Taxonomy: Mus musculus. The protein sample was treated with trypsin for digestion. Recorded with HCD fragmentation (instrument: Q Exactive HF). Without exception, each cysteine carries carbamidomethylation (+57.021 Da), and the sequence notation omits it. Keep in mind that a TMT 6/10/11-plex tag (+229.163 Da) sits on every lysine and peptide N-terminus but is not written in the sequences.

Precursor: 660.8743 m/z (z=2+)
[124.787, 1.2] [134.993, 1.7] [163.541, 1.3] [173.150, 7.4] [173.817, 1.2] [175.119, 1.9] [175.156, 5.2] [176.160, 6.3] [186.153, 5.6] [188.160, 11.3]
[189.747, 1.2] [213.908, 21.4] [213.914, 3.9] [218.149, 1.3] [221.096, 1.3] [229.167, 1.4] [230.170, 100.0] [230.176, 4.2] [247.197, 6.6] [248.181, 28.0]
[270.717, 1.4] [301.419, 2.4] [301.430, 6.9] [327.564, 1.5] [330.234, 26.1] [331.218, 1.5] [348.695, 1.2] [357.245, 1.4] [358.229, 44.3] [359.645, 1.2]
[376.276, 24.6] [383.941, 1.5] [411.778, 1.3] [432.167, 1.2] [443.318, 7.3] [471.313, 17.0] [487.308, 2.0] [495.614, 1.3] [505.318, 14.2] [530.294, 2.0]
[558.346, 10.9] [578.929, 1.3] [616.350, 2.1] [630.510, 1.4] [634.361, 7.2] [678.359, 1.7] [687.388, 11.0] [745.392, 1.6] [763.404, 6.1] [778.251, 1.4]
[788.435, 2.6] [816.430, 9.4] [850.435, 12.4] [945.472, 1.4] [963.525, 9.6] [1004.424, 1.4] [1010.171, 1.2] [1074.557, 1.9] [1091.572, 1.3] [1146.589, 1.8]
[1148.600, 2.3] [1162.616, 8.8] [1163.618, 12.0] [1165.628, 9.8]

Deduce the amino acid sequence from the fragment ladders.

The precursor, m/z 660.8743 with charge state 2+, has neutral mass 1319.734 Da.

y series from the C-terminal end, starting value H2O + H+ (19.018):
y1 376.276: +357.258 = K(+229.16)
y2 505.318: +129.042 = E
y3 634.361: +129.043 = E
y4 763.404: +129.043 = E
y5 850.435: +87.031 = S
y6 963.525: +113.090 = L/I
Taking the last y ion from MH+ leaves 357.22 = Q with the terminal +229.16

The b-ion series, read from the N-terminus, with a start of 1.007 (one proton):
b1 358.229: +357.222 = Q with the terminal +229.16
b2 471.313: +113.084 = L/I
b3 558.346: +87.033 = S
b4 687.388: +129.042 = E
b5 816.430: +129.042 = E
b6 945.472: +129.042 = E
From the final b ion to the whole peptide (MH+ minus water): 357.26 = K(+229.16)

So the match is QLSEEEK, and its mass works out to 1319.734 Da. The steps do not tell L from I, so the letters chosen there are not shown by the ladders.

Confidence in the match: firm, 99%
Ions assigned: 376.28 (y1), 505.32 (y2), 634.36 (y3), 763.40 (y4), 850.44 (y5), 963.53 (y6), 358.23 (b1), 471.31 (b2), 558.35 (b3), 687.39 (b4), 816.43 (b5), 945.47 (b6), 487.31 (y2-H2O), 616.35 (y3-H2O), 745.39 (y4-H2O), 330.23 (a1), 443.32 (a2), 788.44 (a5), 230.17 (intact tag)